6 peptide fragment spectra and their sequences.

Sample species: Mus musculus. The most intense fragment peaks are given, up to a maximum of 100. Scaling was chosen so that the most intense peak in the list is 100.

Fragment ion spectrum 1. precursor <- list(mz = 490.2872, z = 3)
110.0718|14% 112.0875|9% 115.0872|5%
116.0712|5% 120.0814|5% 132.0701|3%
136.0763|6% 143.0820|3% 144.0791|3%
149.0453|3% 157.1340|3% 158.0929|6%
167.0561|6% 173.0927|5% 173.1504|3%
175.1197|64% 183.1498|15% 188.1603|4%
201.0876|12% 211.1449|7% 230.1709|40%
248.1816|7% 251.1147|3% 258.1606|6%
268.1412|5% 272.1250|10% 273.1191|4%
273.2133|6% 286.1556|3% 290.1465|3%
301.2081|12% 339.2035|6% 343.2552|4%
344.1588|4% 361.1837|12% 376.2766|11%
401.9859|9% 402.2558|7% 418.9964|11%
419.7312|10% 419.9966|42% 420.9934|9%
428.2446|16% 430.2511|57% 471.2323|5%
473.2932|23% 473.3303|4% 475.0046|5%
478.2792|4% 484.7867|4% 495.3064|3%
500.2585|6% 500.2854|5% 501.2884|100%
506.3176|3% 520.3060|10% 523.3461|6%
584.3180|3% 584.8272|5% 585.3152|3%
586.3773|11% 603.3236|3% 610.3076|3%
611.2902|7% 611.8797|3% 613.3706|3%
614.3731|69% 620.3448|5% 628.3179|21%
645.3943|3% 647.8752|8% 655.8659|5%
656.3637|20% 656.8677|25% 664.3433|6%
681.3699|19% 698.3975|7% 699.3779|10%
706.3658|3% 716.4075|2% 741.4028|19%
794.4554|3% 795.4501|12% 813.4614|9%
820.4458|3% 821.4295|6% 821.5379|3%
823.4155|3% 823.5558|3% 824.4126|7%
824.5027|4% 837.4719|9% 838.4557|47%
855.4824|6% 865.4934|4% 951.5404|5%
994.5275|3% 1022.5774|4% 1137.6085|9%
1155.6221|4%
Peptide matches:
  (+229.16)-AEALPLQRAN(+0.98)R 99%
Mods: a TMT 6/10/11-plex tag on the N-terminus and deamidation on N10
Monoisotopic mass: 1467.8361 Da
Neutral mass: 1467.840 Da
Residues the ladder does not order: P5-L6, Q7-R8
Peak identities:
mz,ion
112.0875,imm(R-NH3)
158.0929,y1-NH3
173.0927,int. EA-CO
175.1197,y1
183.1498,int. LP-CO
201.0876,int. EA
211.1449,int. LP
230.1709,tag ion
273.1191,y2-NH3
273.2133,a1
290.1465,y2
301.2081,b1
339.2035,int. PLQ
344.1588,y3-NH3
361.1837,y3
402.2558,a2
419.7312,y7-NH3++
428.2446,y7++
430.2511,b2
471.2323,int. QRAN(+0.98)
473.2932,a3
484.7867,y8++
495.3064,int. PLQR
500.2585,y4-NH3
501.2884,b3
520.3060,y9++
584.8272,y10++
586.3773,a4
614.3731,b4
628.3179,y5-NH3
647.8752,b10++
681.3699,int. PLQRAN(+0.98)
741.4028,y6-NH3
824.5027,b6
838.4557,y7-NH3
855.4824,y7
951.5404,y8-NH3
1022.5774,y9-NH3

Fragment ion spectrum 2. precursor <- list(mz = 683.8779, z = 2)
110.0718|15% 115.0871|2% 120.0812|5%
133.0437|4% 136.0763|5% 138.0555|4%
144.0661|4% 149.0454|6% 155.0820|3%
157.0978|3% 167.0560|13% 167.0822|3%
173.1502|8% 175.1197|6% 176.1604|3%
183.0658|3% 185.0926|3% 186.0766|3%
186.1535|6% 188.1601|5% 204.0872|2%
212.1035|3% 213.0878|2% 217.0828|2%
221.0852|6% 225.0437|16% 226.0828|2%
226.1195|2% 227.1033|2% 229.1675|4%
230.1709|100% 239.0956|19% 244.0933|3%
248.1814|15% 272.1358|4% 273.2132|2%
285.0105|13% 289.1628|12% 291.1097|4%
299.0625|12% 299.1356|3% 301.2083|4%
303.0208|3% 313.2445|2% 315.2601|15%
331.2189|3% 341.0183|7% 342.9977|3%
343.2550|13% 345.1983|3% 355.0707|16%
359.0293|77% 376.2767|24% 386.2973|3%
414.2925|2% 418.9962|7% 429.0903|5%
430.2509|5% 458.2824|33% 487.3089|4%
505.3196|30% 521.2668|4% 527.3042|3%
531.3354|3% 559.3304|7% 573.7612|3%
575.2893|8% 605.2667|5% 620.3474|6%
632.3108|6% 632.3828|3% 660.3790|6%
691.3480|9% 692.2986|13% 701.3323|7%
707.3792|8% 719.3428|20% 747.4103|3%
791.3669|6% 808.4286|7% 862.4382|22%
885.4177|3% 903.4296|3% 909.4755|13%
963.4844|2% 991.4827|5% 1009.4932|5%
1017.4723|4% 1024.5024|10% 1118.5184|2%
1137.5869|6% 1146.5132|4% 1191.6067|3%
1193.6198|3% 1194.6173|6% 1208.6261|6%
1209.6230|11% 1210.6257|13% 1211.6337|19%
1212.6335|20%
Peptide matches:
  (+229.16)-IN(+0.98)TTSDEK(+229.16) 99%
Mods: a TMT 6/10/11-plex tag on the N-terminus, deamidation on N2 and a TMT 6/10/11-plex tag on K8
Monoisotopic mass: 1365.7393 Da
Neutral mass: 1365.741 Da
Residues the ladder does not order: none
Peak identities:
mz,ion
230.1709,tag ion
315.2601,a1
343.2550,b1
376.2767,y1
458.2824,b2
487.3089,y2-H2O
505.3196,y2
531.3354,a3
559.3304,b3
620.3474,y3
632.3828,a4
660.3790,b4
707.3792,y4
747.4103,b5
808.4286,y5
862.4382,b6
909.4755,y6
963.4844,a7
991.4827,b7
1024.5024,y7

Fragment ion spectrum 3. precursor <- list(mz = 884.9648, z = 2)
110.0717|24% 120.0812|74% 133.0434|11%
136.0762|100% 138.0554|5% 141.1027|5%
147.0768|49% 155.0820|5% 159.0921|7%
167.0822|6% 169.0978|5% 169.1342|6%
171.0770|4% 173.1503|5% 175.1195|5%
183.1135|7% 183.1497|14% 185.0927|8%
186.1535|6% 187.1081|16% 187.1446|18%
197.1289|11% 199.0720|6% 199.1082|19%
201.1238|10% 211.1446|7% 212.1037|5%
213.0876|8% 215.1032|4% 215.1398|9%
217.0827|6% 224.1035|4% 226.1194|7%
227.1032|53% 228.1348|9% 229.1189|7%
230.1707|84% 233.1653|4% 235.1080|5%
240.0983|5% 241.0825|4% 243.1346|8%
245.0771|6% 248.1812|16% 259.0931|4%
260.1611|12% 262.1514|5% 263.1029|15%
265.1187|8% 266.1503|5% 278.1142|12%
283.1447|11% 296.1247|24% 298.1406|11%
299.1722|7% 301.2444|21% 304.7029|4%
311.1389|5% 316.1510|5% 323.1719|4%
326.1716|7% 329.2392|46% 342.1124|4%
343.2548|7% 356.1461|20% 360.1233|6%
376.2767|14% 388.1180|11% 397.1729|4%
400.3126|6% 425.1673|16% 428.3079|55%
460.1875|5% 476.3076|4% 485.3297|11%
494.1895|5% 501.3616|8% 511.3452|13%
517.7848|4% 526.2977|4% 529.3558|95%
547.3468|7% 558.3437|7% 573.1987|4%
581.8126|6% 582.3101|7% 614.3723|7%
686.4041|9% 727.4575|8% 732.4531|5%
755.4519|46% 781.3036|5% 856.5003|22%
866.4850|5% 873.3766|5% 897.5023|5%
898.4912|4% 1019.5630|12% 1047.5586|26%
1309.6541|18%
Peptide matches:
  (+229.16)-VVTPEEYFN(+0.98)VTLQ 99%
Mods: a TMT 6/10/11-plex tag on the N-terminus and deamidation on N9
Monoisotopic mass: 1767.9134 Da
Neutral mass: 1767.915 Da
Residues the ladder does not order: P4-E5, E6-Y7, F8-N9, V10-T11
Peak identities:
mz,ion
120.0812,imm(F)
136.0762,imm(Y)
147.0768,y1
183.1135,int. VT-H2O
187.1081,int. N(+0.98)V-CO
187.1446,int. TL-CO
197.1289,int. TL-H2O
199.1082,int. TP
201.1238,int. VT
215.1032,int. N(+0.98)V
215.1398,int. TL
227.1032,int. PE
230.1707,tag ion
235.1080,int. FN(+0.98)-CO
241.0825,int. EE-H2O
243.1346,y2-NH3
259.0931,int. EE
260.1611,y2
263.1029,int. FN(+0.98)
283.1447,int. YF-CO
298.1406,int. N(+0.98)VT-H2O
301.2444,a1
311.1389,int. YF
316.1510,int. N(+0.98)VT
329.2392,b1
356.1461,int. PEE
400.3126,a2
428.3079,b2
501.3616,a3
511.3452,b3-H2O
529.3558,b3
727.4575,a5
755.4519,b5
781.3036,int. PEEYFN(+0.98)
866.4850,b6-H2O
1019.5630,a7
1047.5586,b7
1309.6541,b9

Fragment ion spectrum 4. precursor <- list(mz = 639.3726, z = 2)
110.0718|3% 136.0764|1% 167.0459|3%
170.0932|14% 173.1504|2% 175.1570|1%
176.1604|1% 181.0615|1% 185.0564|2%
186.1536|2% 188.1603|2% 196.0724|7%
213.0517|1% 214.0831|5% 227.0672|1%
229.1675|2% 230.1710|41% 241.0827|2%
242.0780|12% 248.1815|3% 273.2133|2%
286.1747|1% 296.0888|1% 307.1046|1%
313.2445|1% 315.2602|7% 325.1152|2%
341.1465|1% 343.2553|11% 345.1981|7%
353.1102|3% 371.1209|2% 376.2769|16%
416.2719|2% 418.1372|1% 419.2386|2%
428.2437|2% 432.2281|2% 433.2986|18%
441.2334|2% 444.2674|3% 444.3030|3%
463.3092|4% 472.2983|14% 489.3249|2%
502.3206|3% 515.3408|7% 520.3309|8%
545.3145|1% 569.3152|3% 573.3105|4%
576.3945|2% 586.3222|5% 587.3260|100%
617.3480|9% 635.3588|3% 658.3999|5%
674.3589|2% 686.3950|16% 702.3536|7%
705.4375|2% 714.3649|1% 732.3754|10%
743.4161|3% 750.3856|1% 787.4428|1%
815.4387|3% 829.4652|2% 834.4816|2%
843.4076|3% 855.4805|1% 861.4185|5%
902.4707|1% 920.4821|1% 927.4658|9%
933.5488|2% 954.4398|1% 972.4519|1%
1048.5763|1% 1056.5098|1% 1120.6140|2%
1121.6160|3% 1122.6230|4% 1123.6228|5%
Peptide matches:
  (+229.16)-IEN(+0.98)VQ(+0.98)SK(+229.16) 99%
Mods: a TMT 6/10/11-plex tag on the N-terminus, deamidation on N3, deamidation on Q5 and a TMT 6/10/11-plex tag on K7
Monoisotopic mass: 1276.7280 Da
Neutral mass: 1276.731 Da
Residues the ladder does not order: none
Peak identities:
mz,ion
230.1710,tag ion
315.2602,a1
343.2553,b1
376.2769,y1
444.3030,a2
463.3092,y2
472.2983,b2
569.3152,b3-H2O
587.3260,b3
658.3999,a4
686.3950,b4
787.4428,a5
815.4387,b5
902.4707,b6

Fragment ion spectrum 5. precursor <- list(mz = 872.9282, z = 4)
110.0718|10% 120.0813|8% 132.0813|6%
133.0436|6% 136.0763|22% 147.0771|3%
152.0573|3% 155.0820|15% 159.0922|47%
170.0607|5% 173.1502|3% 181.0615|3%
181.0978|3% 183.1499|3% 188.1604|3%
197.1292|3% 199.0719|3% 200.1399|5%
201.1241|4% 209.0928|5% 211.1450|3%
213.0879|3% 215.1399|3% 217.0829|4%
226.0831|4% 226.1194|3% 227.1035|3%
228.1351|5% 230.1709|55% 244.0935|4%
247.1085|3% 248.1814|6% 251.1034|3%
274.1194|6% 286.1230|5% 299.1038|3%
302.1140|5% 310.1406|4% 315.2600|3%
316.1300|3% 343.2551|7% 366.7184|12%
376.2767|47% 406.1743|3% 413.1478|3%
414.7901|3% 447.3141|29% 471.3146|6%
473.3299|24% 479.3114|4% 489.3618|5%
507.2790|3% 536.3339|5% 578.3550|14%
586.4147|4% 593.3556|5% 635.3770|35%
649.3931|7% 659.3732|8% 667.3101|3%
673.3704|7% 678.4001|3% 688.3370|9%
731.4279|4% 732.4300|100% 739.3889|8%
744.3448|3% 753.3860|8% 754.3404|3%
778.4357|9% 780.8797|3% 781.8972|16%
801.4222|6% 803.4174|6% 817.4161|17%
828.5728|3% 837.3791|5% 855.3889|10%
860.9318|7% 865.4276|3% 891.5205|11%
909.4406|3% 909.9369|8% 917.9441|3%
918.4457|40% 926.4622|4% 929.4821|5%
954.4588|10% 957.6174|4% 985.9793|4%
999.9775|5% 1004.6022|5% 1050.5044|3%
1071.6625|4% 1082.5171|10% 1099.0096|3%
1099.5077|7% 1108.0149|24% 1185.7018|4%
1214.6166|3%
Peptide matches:
  (+229.16)-LQK(+229.16)ENNC(+57.02)C(+57.02)GASN(+0.98)YTDWENIPGMAK(+229.16) 90%
Mods: a TMT 6/10/11-plex tag on the N-terminus, a TMT 6/10/11-plex tag on K3, carbamidomethylation on C7, carbamidomethylation on C8, deamidation on N12 and a TMT 6/10/11-plex tag on K24
Monoisotopic mass: 3487.6779 Da
Neutral mass: 3487.684 Da
Residues the ladder does not order: W16-I19
Peak identities:
mz,ion
133.0436,imm(C(cam))
136.0763,imm(Y)
155.0820,int. PG
159.0922,imm(W)
183.1499,int. IP-CO
199.0719,int. TD-H2O
200.1399,int. NI-CO
211.1450,int. IP
217.0829,int. TD
226.0831,int. EN-H2O
228.1351,int. NI
230.1709,tag ion
244.0935,int. EN
274.1194,int. DW-CO
286.1230,int. PGM
302.1140,int. DW
315.2600,a1
316.1300,int. WE
343.2551,b1
366.7184,y5++
376.2767,y1
414.7901,b3++
447.3141,y2
471.3146,b2
479.3114,b4++
536.3339,b5++
578.3550,y3
593.3556,b6++
635.3770,y4
673.3704,b7++
732.4300,y5
753.3860,b8++
781.8972,b9++
817.4161,b10++
828.5728,b3
860.9318,b11++
909.4406,b12-H2O++
909.9369,b12-NH3++
918.4457,b12++
957.6174,b4
999.9775,b13++
1050.5044,b14++
1071.6625,b5
1099.0096,b15-H2O++
1099.5077,b15-NH3++
1108.0149,b15++
1185.7018,b6

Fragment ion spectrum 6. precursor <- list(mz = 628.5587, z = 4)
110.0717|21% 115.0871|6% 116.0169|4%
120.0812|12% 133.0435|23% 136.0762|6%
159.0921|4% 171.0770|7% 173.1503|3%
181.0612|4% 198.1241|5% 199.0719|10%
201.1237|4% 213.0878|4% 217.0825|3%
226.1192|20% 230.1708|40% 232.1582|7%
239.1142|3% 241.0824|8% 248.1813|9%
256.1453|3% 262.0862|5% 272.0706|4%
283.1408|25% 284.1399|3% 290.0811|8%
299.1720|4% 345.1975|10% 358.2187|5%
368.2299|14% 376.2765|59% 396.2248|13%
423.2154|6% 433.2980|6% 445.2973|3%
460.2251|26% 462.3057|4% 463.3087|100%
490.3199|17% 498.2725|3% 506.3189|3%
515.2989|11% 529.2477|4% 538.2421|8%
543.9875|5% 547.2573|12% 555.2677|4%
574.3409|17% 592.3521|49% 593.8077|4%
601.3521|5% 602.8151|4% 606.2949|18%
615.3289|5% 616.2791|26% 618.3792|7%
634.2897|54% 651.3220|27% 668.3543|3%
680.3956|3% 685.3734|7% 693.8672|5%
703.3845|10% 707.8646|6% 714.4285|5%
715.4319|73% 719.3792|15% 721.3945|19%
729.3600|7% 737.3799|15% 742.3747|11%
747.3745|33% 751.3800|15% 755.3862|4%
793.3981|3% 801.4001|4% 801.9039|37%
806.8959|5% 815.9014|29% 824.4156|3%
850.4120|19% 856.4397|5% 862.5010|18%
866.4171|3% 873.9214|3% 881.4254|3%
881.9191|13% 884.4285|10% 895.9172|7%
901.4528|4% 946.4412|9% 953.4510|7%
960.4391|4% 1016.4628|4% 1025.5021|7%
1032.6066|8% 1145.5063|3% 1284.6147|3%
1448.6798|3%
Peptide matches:
  (+229.16)-DN(+0.98)SSLPWRDLSEC(+57.02)EESK(+229.16) 99%
Mods: a TMT 6/10/11-plex tag on the N-terminus, deamidation on N2, carbamidomethylation on C13 and a TMT 6/10/11-plex tag on K17
Monoisotopic mass: 2510.2001 Da
Neutral mass: 2510.206 Da
Residues the ladder does not order: P6-R8
Peak identities:
mz,ion
133.0435,imm(C(cam))
159.0921,imm(W)
199.0719,int. SE-H2O
201.1237,int. SL
217.0825,int. SE
230.1708,tag ion
232.1582,y2++
256.1453,int. PW-CO
262.0862,int. EC(+57.02)-CO
272.0706,int. EC(+57.02)-H2O
284.1399,int. PW
290.0811,int. EC(+57.02)
345.1975,b1
376.2765,y1
445.2973,y2-H2O
460.2251,b2
463.3087,y2
529.2477,b3-H2O
547.2573,b3
555.2677,int. PWRD
574.3409,y3-H2O
592.3521,y3
593.8077,b8++
606.2949,a4
616.2791,b4-H2O
634.2897,b4
651.3220,b9++
668.3543,int. PWRDL
703.3845,y4-H2O
707.8646,b10++
719.3792,a5
721.3945,y4
729.3600,b5-H2O
742.3747,b11-H2O++
747.3745,b5
751.3800,b11++
755.3862,int. PWRDLS
806.8959,b12-H2O++
815.9014,b12++
873.9214,y12-H2O++
881.4254,y5
895.9172,b13++
960.4391,b14++
1284.6147,b9-NH3